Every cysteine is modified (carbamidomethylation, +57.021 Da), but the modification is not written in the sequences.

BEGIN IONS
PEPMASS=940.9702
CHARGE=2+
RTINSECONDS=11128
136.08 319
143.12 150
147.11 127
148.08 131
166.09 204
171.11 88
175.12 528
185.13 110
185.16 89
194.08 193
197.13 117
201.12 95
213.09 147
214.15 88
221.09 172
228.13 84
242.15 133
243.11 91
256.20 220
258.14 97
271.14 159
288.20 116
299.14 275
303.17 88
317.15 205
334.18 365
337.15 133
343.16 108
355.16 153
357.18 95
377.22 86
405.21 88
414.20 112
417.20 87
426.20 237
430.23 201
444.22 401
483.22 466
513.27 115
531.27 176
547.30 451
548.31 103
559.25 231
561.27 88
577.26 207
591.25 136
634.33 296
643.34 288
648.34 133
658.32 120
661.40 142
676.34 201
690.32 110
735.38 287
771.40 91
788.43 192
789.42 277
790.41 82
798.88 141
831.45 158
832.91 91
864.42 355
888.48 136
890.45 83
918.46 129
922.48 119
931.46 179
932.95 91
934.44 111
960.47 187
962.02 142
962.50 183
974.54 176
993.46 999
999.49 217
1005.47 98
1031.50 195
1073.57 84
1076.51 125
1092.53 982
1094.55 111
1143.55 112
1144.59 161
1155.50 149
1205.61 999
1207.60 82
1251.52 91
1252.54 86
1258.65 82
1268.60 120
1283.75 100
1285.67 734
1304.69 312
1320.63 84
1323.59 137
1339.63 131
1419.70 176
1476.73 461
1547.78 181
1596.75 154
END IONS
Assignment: YGLAGDVLVEETSPFQR
Estimated confidence: firm
PTMs: none
Precursor error: -3.1 ppm
Share of listed intensity explained: 49%
Precursor neutral mass: 1879.926 Da
Ion assignments: imm(Y) at 136.08, int GL-CO at 143.12, int GL at 171.11, y1 at 175.12, int LA at 185.13, b2 at 221.09, int GLA at 242.15, y2 at 303.17, b3 at 334.18, int AGDV at 343.16, int LAGD at 357.18, a4 at 377.22, b4 at 405.21, b5-H2O at 444.22, y4 at 547.30, b6-H2O at 559.25, b6 at 577.26, y5 at 634.33, a7 at 648.34, b7-H2O at 658.32, b7 at 676.34, y6 at 735.38, b8-H2O at 771.40, b8 at 789.42, y7 at 864.42, b9 at 888.48, y8 at 993.46, y9 at 1092.53, y10 at 1205.61, y11 at 1304.69, y12 at 1419.70, y13 at 1476.73, y14 at 1547.78

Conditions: Digestion: trypsin. Instrument: Q Exactive, HCD.